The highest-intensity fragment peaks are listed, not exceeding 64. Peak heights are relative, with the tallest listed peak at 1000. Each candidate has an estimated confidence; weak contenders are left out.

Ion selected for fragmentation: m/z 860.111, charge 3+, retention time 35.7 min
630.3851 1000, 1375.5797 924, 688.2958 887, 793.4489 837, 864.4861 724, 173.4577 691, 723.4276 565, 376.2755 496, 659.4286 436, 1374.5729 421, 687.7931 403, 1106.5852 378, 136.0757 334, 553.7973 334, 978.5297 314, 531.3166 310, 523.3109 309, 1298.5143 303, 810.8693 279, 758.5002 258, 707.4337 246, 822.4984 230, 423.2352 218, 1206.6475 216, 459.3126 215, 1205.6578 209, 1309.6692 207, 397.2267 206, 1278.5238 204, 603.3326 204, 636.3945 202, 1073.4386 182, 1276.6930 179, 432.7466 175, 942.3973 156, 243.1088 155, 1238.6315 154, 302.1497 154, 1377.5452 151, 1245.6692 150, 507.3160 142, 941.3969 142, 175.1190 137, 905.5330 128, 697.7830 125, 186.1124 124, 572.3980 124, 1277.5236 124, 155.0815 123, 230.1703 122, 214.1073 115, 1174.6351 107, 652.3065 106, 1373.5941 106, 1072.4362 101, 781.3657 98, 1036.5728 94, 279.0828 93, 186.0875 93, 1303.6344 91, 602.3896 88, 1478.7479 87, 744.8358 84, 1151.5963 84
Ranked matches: {"[TMT6plex]-GLMVYANQVASDMM[Oxidation]VSLM[Oxidation]K[TMT6plex]": "uncertain", "[TMT6plex]-GLMVYANQVASDM[Oxidation]MVSLM[Oxidation]K[TMT6plex]": "uncertain"}
The fragments leave the site open.
Neutral mass: 2577.311 Da
What each peak is (best match):
376.2755 → y1
523.3109 → y2
636.3945 → y3
723.4276 → y4
822.4984 → y5
531.3166 → b3
630.3851 → b4
793.4489 → b5
864.4861 → b6
978.5297 → b7
1106.5852 → b8
1205.6578 → b9
1276.6930 → b10
1478.7479 → b12
459.3126 → y2-64
572.3980 → y3-64
659.4286 → y4-64
758.5002 → y5-64
905.5330 → y6-64
1036.5728 → y7-64
1151.5963 → y8-64
1238.6315 → y9-64
1309.6692 → y10-64
602.3896 → a4
136.0757 → Y immonium
230.1703 → tag ion

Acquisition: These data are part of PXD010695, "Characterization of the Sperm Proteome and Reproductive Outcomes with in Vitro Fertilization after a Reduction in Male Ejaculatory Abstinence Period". The biological material was derived from Homo sapiens. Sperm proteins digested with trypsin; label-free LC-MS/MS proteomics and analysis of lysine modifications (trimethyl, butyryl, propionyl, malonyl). The sample: material: sperm from semen; clinical group: normal. Digestion was done with trypsin. The mass spectrometer used was Orbitrap Fusion, with HCD as the fragmentation method.